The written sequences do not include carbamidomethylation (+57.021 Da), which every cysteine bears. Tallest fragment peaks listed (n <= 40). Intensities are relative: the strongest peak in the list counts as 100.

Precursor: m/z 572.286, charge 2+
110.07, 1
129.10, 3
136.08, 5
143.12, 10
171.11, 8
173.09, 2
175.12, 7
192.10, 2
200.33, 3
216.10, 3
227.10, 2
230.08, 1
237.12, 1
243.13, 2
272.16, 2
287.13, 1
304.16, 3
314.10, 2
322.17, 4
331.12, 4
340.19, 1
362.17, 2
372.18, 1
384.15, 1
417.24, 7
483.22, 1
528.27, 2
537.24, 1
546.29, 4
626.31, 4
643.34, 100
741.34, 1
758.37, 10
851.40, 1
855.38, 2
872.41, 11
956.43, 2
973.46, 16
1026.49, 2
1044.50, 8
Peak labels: 175.12 [y1] | 304.16 [y2] | 417.24 [y3] | 546.29 [y4] | 643.34 [y5] | 322.17 [y5++] | 758.37 [y6] | 872.41 [y7] | 973.46 [y8] | 1044.50 [y9] | 171.11 [b2] | 272.16 [b3] | 287.13 [y2-NH3] | 528.27 [y4-H2O] | 626.31 [y5-NH3] | 741.34 [y6-NH3] | 855.38 [y7-NH3] | 956.43 [y8-NH3] | 1026.49 [y9-H2O] | 483.22 [b5-H2O] | 143.12 [a2] | 173.09 [internal-AT] | 216.10 [internal-TN] | 227.10 [internal-PE] | 230.08 [internal-ND] | 243.13 [internal-EI] | 331.12 [internal-TND] | 340.19 [internal-PEI] | 372.18 [internal-EIE]
Rank 1: VATNDPEIER
Probability correct: 0.99
Modified residues: none; Formula: C47H78N14O19; Cleavages seen: 9 of 9; Source protein: Microsomal glutathione S-transferase 1 (410837, A0A7M7R8B9); Species: Apis mellifera; Order not shown by the fragments: none

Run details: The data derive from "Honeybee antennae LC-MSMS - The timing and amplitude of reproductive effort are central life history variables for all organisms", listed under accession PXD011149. Organism of origin: Apis mellifera. Peptides were produced with trypsin as the protease. Source instrument: Q Exactive.